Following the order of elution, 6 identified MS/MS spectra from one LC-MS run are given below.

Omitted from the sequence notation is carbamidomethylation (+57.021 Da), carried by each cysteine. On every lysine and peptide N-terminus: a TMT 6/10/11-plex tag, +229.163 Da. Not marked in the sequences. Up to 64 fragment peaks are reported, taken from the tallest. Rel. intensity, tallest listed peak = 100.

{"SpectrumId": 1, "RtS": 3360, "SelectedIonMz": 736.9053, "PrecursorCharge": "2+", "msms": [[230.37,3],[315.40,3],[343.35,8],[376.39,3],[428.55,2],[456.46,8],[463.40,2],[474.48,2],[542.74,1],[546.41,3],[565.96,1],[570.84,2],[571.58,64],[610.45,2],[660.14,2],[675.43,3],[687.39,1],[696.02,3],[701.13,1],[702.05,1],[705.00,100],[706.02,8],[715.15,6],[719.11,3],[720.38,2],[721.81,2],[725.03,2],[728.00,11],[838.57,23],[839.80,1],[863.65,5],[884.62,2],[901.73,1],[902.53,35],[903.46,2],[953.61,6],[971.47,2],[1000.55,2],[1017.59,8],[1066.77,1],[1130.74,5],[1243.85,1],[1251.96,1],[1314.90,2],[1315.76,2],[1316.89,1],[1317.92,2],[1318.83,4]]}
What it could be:
* LIN[Deamidated]YEM[Oxidation]SK 0.99
Interpreted peaks:
571.58 → b3
902.53 → y5
728.00 → precursor-H2O^2+
456.46 → b2
343.35 → b1
1017.59 → y6
1130.74 → y7
863.65 → b5
376.39 → y1
315.40 → a1
610.45 → y3
463.40 → y2
903.46 → y5 isotope
428.55 → a2

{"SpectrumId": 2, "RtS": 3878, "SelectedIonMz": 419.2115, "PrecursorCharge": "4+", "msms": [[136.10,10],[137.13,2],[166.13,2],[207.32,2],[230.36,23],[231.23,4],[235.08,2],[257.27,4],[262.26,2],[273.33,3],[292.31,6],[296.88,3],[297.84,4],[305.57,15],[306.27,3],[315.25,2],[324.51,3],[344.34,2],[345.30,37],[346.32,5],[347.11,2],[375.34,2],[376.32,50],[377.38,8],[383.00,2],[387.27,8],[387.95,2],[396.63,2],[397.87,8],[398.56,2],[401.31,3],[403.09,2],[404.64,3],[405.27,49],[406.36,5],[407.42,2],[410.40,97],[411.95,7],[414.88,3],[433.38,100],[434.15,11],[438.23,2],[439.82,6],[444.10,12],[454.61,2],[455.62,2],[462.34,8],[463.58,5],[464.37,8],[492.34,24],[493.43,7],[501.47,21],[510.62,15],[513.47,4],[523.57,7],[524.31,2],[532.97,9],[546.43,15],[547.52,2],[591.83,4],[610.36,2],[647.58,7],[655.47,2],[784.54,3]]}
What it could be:
* DFYELEPHK with a calcium ion in place of two protons (+37.947 Da) (unlocalised) 0.90
Interpreted peaks:
376.32 → y1
345.30 → b1
492.34 → b2
501.47 → y6-H2O^2+
510.62 → y6^2+
444.10 → y8^3+
136.10 → Y immonium
532.97 → b6^2+
377.38 → y1 isotope
464.37 → a2
493.43 → b2 isotope
591.83 → y7^2+
513.47 → y2
784.54 → b4
655.47 → b3

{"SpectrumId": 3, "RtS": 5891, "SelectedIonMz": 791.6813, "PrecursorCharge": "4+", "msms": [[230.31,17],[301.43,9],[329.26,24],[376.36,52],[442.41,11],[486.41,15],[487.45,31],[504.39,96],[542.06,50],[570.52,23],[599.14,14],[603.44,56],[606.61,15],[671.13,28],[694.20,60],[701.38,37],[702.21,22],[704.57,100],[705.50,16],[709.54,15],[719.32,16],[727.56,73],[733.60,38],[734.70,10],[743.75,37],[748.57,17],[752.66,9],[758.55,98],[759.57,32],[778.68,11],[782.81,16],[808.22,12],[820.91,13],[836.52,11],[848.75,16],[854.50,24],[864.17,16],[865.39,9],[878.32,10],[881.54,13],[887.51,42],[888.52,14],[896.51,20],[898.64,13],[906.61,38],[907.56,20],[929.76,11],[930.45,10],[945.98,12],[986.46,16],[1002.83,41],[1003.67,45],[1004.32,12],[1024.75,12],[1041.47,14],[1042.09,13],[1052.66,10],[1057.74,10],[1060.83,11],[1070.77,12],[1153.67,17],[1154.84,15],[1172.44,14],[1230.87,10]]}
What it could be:
* VLQYYQESEKPEELGSVTVQK and a sodium ion in place of a proton (+21.982 Da), position not fixed by the fragments 0.90
Interpreted peaks:
704.57 → y4
504.39 → y2
603.44 → y3
376.36 → y1
733.60 → b4
671.13 → y10^2+ or y14^3+
329.26 → b1
570.52 → b3
896.51 → b5
1153.67 → b7
864.17 → b10^2+
719.32 → y11^2+
705.50 → y4 isotope
1154.84 → b7 isotope
486.41 → y2-H2O
606.61 → y9^2+
1024.75 → b6
1070.77 → y15^2+
442.41 → b2
1060.83 → y8
1230.87 → b17^2+
1052.66 → b13^2+
734.70 → b4 isotope

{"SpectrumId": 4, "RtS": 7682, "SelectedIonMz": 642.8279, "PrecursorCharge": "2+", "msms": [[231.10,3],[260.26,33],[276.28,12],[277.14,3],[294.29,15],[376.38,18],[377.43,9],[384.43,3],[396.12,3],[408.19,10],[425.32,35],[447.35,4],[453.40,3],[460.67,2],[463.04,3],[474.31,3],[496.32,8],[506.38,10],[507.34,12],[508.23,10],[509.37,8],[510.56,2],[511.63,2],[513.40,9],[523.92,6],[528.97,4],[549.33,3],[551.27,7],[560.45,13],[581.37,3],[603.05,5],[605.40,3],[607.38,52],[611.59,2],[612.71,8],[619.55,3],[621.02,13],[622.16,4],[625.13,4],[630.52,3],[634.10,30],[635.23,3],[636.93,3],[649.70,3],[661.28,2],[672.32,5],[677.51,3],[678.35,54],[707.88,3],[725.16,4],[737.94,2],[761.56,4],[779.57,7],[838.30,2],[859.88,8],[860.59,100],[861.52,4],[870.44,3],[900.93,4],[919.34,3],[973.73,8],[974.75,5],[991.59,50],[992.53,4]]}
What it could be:
* FETPGVMQF 0.99
Interpreted peaks:
860.59 → b6
678.35 → y6
607.38 → b3
991.59 → b7
425.32 → y3
634.10 → precursor-H2O^2+
294.29 → y2
507.34 → y4-NH3
276.28 → y2-H2O
408.19 → y3-NH3
506.38 → b2
779.57 → y7
992.53 → b7 isotope
861.52 → b6 isotope
581.37 → y5

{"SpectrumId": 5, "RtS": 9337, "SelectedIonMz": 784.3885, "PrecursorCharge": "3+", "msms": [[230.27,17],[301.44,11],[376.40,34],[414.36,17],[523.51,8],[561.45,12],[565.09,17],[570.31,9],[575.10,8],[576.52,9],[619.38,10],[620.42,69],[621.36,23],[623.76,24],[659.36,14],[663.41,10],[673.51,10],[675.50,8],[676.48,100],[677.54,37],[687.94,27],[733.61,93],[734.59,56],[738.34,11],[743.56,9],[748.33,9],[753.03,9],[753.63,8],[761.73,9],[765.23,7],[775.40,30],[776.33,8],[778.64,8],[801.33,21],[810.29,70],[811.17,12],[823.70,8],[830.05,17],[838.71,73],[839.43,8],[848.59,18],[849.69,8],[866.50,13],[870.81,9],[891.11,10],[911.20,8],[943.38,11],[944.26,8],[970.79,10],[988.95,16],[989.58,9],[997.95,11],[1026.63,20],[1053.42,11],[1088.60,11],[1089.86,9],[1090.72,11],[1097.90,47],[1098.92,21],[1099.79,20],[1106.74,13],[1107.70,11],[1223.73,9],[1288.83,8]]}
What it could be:
* ALFDFNGNDEEDLPFK with a sodium ion in place of a proton (+21.982 Da); the site is not settled 0.90
Interpreted peaks:
676.48 → b4
733.61 → y4
838.71 → y12^2+
810.29 → b12^2+
620.42 → y3
734.59 → y4 isotope
677.54 → b4 isotope
376.40 → y1
687.94 → b10^2+
621.36 → y3 isotope
848.59 → y5
414.36 → b2
866.50 → b13^2+
1106.74 → y7
561.45 → b3
743.56 → b11-H2O^2+
778.64 → precursor-H2O^3+
849.69 → y5 isotope
523.51 → y2
823.70 → b5
765.23 → y11^2+

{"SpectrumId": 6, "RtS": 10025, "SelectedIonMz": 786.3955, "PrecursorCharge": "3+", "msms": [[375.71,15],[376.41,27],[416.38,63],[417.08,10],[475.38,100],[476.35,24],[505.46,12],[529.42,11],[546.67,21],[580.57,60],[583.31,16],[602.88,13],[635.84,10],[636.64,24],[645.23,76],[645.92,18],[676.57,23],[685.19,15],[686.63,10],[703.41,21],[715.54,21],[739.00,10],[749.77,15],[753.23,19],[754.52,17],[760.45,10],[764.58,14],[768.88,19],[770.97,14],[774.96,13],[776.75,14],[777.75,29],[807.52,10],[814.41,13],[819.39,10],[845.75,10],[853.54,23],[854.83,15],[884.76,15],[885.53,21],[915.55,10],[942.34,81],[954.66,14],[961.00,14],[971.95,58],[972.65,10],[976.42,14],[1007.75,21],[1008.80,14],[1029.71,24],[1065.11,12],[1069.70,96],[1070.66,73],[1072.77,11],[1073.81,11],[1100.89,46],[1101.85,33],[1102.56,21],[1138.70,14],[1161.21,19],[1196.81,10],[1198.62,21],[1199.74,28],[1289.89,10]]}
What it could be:
* ADIFMFDEPSSYLDVK + a sodium ion in place of a proton (+21.982 Da) (site open) 0.90
Interpreted peaks:
475.38 → y2
1069.70 → b7
942.34 → b14^2+
645.23 → y9^2+
1070.66 → b7 isotope
416.38 → b2
580.57 → y8^2+
971.95 → y14^2+
376.41 → y1
476.35 → y2 isotope
676.57 → b4
1198.62 → b8
954.66 → b6
529.42 → b3
807.52 → b5

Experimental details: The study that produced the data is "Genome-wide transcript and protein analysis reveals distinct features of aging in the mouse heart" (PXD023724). Sample from Mus musculus. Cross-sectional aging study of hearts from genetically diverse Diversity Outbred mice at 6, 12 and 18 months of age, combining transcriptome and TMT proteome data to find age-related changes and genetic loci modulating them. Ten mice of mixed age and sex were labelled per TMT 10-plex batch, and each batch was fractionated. The digestion used trypsin. Which instrument and fragmentation? Orbitrap Fusion and CID. Fragment m/z values are accurate only to about 0.5.